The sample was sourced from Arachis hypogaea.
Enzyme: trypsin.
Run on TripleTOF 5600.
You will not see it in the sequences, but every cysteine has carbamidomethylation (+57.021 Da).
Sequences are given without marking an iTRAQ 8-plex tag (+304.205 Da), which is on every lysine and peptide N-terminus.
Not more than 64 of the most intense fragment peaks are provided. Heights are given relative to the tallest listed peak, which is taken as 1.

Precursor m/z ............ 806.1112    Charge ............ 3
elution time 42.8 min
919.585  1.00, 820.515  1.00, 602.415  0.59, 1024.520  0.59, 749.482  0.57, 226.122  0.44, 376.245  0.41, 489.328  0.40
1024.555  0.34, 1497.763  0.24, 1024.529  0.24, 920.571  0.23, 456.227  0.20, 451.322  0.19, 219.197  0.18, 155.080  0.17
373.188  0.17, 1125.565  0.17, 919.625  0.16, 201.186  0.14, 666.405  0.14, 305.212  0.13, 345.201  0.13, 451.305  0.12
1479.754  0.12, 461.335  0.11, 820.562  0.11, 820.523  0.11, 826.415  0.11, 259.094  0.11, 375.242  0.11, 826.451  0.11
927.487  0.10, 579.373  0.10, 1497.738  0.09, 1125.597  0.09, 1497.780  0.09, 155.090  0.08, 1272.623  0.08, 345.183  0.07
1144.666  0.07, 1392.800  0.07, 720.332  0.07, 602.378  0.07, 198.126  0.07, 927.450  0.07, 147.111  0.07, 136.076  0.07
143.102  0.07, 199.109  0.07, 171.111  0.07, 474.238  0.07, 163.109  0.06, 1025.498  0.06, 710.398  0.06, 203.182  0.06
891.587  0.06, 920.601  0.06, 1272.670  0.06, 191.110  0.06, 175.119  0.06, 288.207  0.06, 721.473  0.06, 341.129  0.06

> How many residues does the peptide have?
17 residues.

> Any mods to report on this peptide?
Negative.

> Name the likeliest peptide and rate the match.
AILFAVPGAFTPTCSQK (0.99)

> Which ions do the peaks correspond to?
451.322 -> y1 | 579.373 -> y2 | 666.405 -> y3 | 826.451 -> y4 | 927.487 -> y5 | 1024.529 -> y6 | 1125.597 -> y7 | 1272.670 -> y8 | 1497.763 -> y11 | 376.245 -> b1 | 489.328 -> b2 | 602.415 -> b3 | 749.482 -> b4 | 820.523 -> b5 | 919.585 -> b6 | 1392.800 -> b11 | 1479.754 -> y11-H2O | 461.335 -> a2 | 891.587 -> a6 | 155.080 -> int PG | 171.111 -> int AV | 373.188 -> int PGAF | 305.212 -> whole tag

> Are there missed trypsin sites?
Zero missed sites.

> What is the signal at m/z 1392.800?
m/z 1392.800 is b11: the first 11 residues (AILFAVPGAFT), charge 1+.